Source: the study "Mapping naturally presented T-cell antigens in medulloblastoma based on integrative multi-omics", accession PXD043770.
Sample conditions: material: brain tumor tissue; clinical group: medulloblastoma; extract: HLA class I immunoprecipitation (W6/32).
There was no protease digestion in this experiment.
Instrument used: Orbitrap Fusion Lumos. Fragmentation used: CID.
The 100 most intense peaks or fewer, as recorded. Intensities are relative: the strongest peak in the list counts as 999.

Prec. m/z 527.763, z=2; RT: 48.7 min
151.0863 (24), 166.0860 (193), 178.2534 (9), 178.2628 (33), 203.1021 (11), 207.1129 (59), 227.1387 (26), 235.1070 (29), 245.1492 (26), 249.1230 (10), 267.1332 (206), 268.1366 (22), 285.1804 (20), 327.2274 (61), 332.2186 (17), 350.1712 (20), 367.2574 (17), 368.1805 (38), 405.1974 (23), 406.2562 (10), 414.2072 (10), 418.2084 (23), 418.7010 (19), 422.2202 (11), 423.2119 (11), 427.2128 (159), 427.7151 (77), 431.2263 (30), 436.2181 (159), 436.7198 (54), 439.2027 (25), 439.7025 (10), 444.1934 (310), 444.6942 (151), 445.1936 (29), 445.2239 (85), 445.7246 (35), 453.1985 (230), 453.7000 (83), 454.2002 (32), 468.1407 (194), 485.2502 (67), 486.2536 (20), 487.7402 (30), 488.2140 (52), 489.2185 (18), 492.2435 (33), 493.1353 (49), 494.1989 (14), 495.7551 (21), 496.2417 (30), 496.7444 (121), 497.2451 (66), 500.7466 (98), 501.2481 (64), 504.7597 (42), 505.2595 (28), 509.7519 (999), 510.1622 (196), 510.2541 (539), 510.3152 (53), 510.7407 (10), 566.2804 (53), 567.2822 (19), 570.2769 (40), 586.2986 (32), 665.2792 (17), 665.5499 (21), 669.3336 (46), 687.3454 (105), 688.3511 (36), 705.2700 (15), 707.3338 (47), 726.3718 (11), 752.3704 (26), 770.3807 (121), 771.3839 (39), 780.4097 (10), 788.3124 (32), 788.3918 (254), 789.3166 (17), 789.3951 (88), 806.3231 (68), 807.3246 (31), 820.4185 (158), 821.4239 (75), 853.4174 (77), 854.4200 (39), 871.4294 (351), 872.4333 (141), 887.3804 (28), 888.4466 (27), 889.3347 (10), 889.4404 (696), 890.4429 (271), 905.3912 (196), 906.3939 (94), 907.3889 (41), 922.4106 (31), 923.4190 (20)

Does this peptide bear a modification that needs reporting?
No, there is none to report.

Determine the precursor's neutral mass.
1053.511 Da, found by subtracting 1.00728 from the m/z and multiplying the difference by 2.

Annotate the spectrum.
y1: 166.0860
y2: 267.1332
y3: 368.1805
y5: 570.2769
y6: 707.3338
y7: 820.4185
y8(2+): 492.2435
b2: 235.1070
b4: 485.2502
b5: 586.2986
b6: 687.3454
b7: 788.3918
b8: 889.4404
b8(2+): 445.2239
y2-H2O: 249.1230
y3-H2O: 350.1712
b6-H2O: 669.3336
b7-H2O: 770.3807
b8-H2O: 871.4294
b8-H2O(2+): 436.2181
a2: 207.1129
internal TT: 203.1021
internal TTTT: 405.1974
y2 isotope: 268.1366
b8-H2O(2+) isotope: 436.7198
b8(2+) isotope: 445.7246
b4 isotope: 486.2536
b6 isotope: 688.3511
b7-H2O isotope: 771.3839
b7 isotope: 789.3951
y7 isotope: 821.4239
b8-H2O isotope: 872.4333
b8 isotope: 890.4429

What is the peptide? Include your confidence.
AYLHTTTTF - 99%

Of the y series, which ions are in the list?
y1, y2, y3, y5, y6, y7 and y8.

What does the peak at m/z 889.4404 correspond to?
It is b8 at m/z 889.4404: the first 8 residues (AYLHTTTT), charge 1+.

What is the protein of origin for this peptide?
ATP-binding cassette sub-family C member 3 (ABCC3, O15438), residues 529 to 537.